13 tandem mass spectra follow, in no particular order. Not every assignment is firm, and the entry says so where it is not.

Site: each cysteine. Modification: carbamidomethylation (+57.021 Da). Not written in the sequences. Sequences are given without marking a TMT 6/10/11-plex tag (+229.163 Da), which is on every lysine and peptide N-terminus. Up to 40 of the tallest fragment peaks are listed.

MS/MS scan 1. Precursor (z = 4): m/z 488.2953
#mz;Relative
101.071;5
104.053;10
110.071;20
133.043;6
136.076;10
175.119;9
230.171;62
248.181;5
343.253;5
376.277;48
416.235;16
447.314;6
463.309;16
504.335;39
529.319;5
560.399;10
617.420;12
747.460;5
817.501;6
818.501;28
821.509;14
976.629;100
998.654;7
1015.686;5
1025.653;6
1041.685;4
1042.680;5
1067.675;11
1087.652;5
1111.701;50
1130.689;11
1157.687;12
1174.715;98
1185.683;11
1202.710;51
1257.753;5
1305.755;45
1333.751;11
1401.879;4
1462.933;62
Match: RKPTTCMLQK
Estimated probability: 0.99
Alternatives: nothing close
Formula: C76[13C]12H155N20[15N]3O21S2
Calculated mass: 1949.1523 Da
Fragment matches:
| m/z | ion |
|---|---|
| 1174.715 | a_6 |
| 230.171 | cleaved tag |
| 1202.710 | b_6 |
| 376.277 | y_1 |
| 1305.755 | a_7 |
| 504.335 | y_2 |
| 617.420 | y_3 |
| 1333.751 | b_7 |
| 1185.683 | b_6-NH3 |
| 104.053 | immonium M |
| 1025.653 | b_5-NH3 |
| 133.043 | immonium C(cam) |
| 1042.680 | b_5 |
| 101.071 | immonium Q |

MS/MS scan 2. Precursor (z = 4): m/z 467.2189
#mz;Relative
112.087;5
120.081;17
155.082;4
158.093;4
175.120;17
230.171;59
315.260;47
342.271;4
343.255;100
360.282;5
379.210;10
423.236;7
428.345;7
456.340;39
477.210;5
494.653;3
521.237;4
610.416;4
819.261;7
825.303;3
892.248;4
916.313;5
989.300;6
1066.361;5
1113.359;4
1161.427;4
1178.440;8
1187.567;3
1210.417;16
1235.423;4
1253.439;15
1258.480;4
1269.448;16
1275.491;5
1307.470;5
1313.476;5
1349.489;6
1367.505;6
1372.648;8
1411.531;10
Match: IIHEDGYSEEECR
Estimated probability: 0.90
Alternatives: nothing close
Formula: C75[13C]4H121N20[15N]O29S
Calculated mass: 1864.8464 Da
Fragment matches:
| m/z | ion |
|---|---|
| 343.255 | b_1 |
| 230.171 | cleaved tag |
| 315.260 | a_1 |
| 456.340 | b_2 |
| 175.120 | y_1 |
| 428.345 | a_2 |
| 112.087 | immonium R-NH3 |
| 158.093 | y_1-NH3 |

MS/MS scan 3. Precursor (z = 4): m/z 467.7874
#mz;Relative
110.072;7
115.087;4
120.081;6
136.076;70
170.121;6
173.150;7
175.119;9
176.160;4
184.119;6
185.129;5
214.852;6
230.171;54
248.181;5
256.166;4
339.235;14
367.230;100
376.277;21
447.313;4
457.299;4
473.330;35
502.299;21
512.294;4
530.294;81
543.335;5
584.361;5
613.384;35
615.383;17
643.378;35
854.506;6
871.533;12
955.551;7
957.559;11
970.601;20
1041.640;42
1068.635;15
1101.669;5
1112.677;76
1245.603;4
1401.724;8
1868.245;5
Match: HYLLAAVNRQPK
Estimated probability: 0.99
Alternatives: nothing close
Formula: C80[13C]8H144N22[15N]2O20
Calculated mass: 1867.1198 Da
Fragment matches:
| m/z | ion |
|---|---|
| 367.230 | b_1 |
| 530.294 | b_2 |
| 1112.677 | y_8 |
| 136.076 | immonium Y |
| 230.171 | cleaved tag |
| 1041.640 | y_7 |
| 613.384 | y_9++ |
| 473.330 | y_2 |
| 643.378 | b_3 |
| 502.299 | a_2 |
| 376.277 | y_1 |
| 970.601 | y_6 |
| 615.383 | a_3 |
| 339.235 | a_1 |
| 871.533 | y_5 |
| 110.072 | immonium H |
| 184.119 | b_1++ |
| 854.506 | y_5-NH3 |
| 185.129 | int. LA |
| 584.361 | y_3-NH3 |
| 256.166 | int. LAA |

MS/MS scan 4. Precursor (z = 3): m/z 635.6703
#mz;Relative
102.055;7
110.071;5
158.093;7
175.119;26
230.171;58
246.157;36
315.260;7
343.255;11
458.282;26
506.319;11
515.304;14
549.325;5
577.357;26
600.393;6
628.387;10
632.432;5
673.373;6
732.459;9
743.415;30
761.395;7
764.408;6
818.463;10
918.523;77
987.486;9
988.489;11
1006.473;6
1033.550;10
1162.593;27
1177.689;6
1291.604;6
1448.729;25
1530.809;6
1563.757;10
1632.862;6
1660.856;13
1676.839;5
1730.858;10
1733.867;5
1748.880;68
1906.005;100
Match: LDGLDEDGEKEAR
Estimated probability: 0.99
Alternatives: nothing close
Formula: C74[13C]8H135N19[15N]2O30
Calculated mass: 1903.9893 Da
Fragment matches:
| m/z | ion |
|---|---|
| 918.523 | y_6 |
| 230.171 | cleaved tag |
| 246.157 | y_2 |
| 743.415 | b_5 |
| 1162.593 | y_8 |
| 175.119 | y_1 |
| 458.282 | b_2 |
| 515.304 | b_3 |
| 988.489 | b_7 iso1 |
| 343.255 | b_1 |
| 628.387 | b_4 |
| 1033.550 | y_7 |
| 987.486 | b_7 |
| 732.459 | y_4 |
| 315.260 | a_1 |
| 102.055 | immonium E |
| 158.093 | y_1-NH3 |
| 673.373 | int. GEKE |
| 600.393 | a_4 |
| 1530.809 | b_10 |

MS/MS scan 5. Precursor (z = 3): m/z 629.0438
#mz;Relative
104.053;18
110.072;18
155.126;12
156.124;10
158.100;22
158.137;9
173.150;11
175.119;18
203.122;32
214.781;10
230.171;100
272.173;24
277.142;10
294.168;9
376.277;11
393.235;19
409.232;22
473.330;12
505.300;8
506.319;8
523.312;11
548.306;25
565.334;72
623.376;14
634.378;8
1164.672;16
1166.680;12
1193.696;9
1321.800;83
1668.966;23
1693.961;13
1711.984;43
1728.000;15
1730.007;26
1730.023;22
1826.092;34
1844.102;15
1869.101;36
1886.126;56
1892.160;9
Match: YIQTLKDHRPR
Estimated probability: 0.99
Alternatives: nothing close
Formula: C79[13C]8H143N23[15N]2O21
Calculated mass: 1884.1099 Da
Fragment matches:
| m/z | ion |
|---|---|
| 230.171 | cleaved tag |
| 565.334 | y_4 |
| 548.306 | y_4-NH3 |
| 272.173 | y_2 |
| 393.235 | b_1 |
| 110.072 | immonium H |
| 175.119 | y_1 |
| 623.376 | precursor-NH3+++ |
| 506.319 | b_2 |
| 634.378 | b_3 |

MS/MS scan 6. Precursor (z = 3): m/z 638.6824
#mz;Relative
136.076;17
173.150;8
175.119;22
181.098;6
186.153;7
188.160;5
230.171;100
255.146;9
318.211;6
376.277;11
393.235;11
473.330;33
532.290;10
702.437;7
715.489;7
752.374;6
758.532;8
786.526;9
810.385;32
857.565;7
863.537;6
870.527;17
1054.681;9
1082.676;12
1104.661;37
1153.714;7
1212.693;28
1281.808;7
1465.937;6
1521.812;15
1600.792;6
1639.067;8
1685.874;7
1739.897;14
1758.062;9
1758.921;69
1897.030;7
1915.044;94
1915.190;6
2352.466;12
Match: YSQSDLEQTKTR
Estimated probability: 0.90
Alternatives: nothing close
Formula: C76[13C]8H138N20[15N]2O28
Calculated mass: 1913.0260 Da
Fragment matches:
| m/z | ion |
|---|---|
| 230.171 | cleaved tag |
| 1104.661 | y_7 |
| 810.385 | b_5 |
| 175.119 | y_1 |
| 136.076 | immonium Y |
| 1521.812 | y_11 |
| 393.235 | b_1 |

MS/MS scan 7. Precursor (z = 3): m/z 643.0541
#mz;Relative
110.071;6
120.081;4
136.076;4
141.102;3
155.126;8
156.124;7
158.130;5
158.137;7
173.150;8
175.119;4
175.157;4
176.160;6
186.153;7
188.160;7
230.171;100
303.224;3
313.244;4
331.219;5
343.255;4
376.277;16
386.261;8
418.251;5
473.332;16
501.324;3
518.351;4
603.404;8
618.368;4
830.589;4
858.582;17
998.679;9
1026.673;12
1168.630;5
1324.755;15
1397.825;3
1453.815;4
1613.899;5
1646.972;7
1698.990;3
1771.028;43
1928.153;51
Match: TSLSFKSDQVK
Estimated probability: 0.90
Alternatives: nothing close
Formula: C78[13C]12H150N17[15N]3O25
Calculated mass: 1926.1395 Da
Fragment matches:
| m/z | ion |
|---|---|
| 230.171 | cleaved tag |
| 376.277 | y_1 |
| 1324.755 | b_8 |
| 603.404 | y_3 |
| 331.219 | b_1 |
| 418.251 | b_2 |
| 120.081 | immonium F |
| 618.368 | b_4 |
| 303.224 | a_1 |

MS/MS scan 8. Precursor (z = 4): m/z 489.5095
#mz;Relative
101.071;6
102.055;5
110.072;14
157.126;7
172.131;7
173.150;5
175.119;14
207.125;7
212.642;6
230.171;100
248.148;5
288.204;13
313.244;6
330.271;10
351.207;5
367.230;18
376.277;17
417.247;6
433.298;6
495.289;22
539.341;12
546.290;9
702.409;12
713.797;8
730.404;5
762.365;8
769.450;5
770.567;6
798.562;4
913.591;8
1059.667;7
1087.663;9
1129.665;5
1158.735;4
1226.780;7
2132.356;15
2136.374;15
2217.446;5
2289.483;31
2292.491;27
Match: HQITHTREEQPHGR
Estimated probability: 0.60
Alternatives: nothing close
Fragment matches:
| m/z | ion |
|---|---|
| 230.171 | cleaved tag |
| 495.289 | b_2 |
| 367.230 | b_1 |
| 110.072 | immonium H |
| 175.119 | y_1 |
| 101.071 | immonium Q |
| 102.055 | immonium E |
| 248.148 | b_2++ |

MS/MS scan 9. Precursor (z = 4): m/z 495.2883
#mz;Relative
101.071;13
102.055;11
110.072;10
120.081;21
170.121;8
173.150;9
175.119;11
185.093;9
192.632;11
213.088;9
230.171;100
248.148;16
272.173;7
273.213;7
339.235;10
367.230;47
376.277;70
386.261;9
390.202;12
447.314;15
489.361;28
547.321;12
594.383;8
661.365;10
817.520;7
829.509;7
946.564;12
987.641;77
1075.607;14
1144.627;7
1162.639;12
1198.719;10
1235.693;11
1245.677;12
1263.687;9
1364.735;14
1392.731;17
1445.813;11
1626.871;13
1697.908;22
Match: HQPSTPDPFLKPR
Estimated probability: 0.90
Alternatives: nothing close
Formula: C85[13C]8H146N22[15N]2O23
Calculated mass: 1977.1202 Da
Fragment matches:
| m/z | ion |
|---|---|
| 230.171 | cleaved tag |
| 367.230 | b_1 |
| 120.081 | immonium F |
| 248.148 | b_2++ |
| 101.071 | immonium Q |
| 175.119 | y_1 |
| 1198.719 | y_8 |
| 110.072 | immonium H |
| 661.365 | b_4-H2O |
| 339.235 | a_1 |
| 272.173 | y_2 |

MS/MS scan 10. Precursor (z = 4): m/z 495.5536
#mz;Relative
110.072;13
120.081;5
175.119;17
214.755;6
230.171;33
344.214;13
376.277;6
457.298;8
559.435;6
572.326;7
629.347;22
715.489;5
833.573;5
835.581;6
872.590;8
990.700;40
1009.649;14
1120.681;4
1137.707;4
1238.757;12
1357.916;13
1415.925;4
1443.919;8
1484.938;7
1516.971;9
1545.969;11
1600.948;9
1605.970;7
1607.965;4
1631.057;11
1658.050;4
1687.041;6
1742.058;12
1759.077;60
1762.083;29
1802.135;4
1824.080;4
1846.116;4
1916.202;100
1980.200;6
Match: NINGITQHKQIVR
Estimated probability: 0.99
Alternatives: nothing close
Formula: C81[13C]8H153N25[15N]2O23
Calculated mass: 1978.1842 Da
Fragment matches:
| m/z | ion |
|---|---|
| 230.171 | cleaved tag |
| 175.119 | y_1 |
| 1009.649 | y_6 |
| 110.072 | immonium H |
| 344.214 | b_1 |
| 1238.757 | y_8 |
| 457.298 | b_2 |
| 872.590 | y_5 |
| 1137.707 | y_7 |
| 1120.681 | y_7-NH3 |

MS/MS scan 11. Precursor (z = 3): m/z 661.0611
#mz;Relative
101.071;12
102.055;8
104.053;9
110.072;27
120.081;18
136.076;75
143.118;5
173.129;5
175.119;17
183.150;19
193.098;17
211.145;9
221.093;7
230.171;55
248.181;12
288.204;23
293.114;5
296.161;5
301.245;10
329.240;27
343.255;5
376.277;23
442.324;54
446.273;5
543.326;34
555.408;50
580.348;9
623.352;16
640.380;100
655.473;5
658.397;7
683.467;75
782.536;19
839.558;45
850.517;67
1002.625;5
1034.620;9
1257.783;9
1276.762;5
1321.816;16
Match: VLIQVGYEPLPPTIGR
Estimated probability: 0.99
Alternatives: nothing close
Formula: C90[13C]4H154N21[15N]O24
Calculated mass: 1980.1611 Da
Fragment matches:
| m/z | ion |
|---|---|
| 640.380 | y_6 |
| 136.076 | immonium Y |
| 683.467 | b_4 |
| 850.517 | y_8 |
| 230.171 | cleaved tag |
| 442.324 | b_2 |
| 555.408 | b_3 |
| 839.558 | b_6 |
| 543.326 | y_5 |
| 329.240 | b_1 |
| 782.536 | b_5 |
| 183.150 | int. PL-CO |
| 193.098 | int. GY-CO |
| 175.119 | y_1 |
| 623.352 | y_6-NH3 |
| 101.071 | immonium Q |
| 301.245 | a_1 |
| 211.145 | int. PL |
| 102.055 | immonium E |
| 221.093 | int. GY |
| 655.473 | a_4 |
| 293.114 | int. YE |
| 296.161 | int. PPT |
| 1002.625 | b_7 |
| 446.273 | y_4 |

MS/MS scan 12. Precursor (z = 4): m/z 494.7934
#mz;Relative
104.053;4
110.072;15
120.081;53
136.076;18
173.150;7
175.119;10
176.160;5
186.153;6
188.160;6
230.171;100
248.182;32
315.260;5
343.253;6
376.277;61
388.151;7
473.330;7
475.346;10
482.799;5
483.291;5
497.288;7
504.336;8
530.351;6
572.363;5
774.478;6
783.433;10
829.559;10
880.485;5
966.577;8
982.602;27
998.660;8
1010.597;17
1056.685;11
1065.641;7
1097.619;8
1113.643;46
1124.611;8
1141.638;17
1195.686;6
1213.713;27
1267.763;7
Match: REERPLMVFNVK
Estimated probability: 0.90
Alternatives: nothing close
Formula: C83[13C]8H152N22[15N]2O22S
Calculated mass: 1975.1443 Da
Fragment matches:
| m/z | ion |
|---|---|
| 230.171 | cleaved tag |
| 376.277 | y_1 |
| 120.081 | immonium F |
| 1113.643 | a_7 |
| 982.602 | a_6 |
| 1010.597 | b_6 |
| 1141.638 | b_7 |
| 475.346 | y_2 |
| 783.433 | b_4-NH3 |
| 1124.611 | b_7-NH3 |
| 497.288 | b_6-NH3++ |
| 880.485 | b_5-NH3 |
| 572.363 | y_3-NH3 |
| 104.053 | immonium M |

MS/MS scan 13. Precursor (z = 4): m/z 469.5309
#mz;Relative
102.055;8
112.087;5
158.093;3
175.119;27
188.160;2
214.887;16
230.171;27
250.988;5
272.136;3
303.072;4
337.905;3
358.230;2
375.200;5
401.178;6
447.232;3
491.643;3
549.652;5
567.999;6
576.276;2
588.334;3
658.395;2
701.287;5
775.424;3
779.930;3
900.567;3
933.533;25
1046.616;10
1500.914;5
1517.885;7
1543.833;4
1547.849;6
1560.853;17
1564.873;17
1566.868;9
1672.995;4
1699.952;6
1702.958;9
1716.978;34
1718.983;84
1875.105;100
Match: QGQKNKEAER
Estimated probability: 0.90
Alternatives: nothing close
Formula: C71[13C]12H142N21[15N]3O24
Calculated mass: 1874.0942 Da
Fragment matches:
| m/z | ion |
|---|---|
| 1875.105 | precursor |
| 230.171 | cleaved tag |
| 175.119 | y_1 |
| 102.055 | immonium E |
| 1517.885 | y_9 |
| 1500.914 | b_7 |
| 375.200 | y_3 |
| 112.087 | immonium R-NH3 |
| 900.567 | b_4 |
| 158.093 | y_1-NH3 |
| 358.230 | b_1 |
| 658.395 | y_7-NH3++ |

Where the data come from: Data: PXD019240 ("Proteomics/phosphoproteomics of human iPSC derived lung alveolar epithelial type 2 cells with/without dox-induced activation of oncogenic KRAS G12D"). Material from Homo sapiens was analysed. The digesting enzyme was trypsin. Source instrument: Q Exactive HF-X. Fragments with a clear isotope pattern were recalculated as singly charged ions.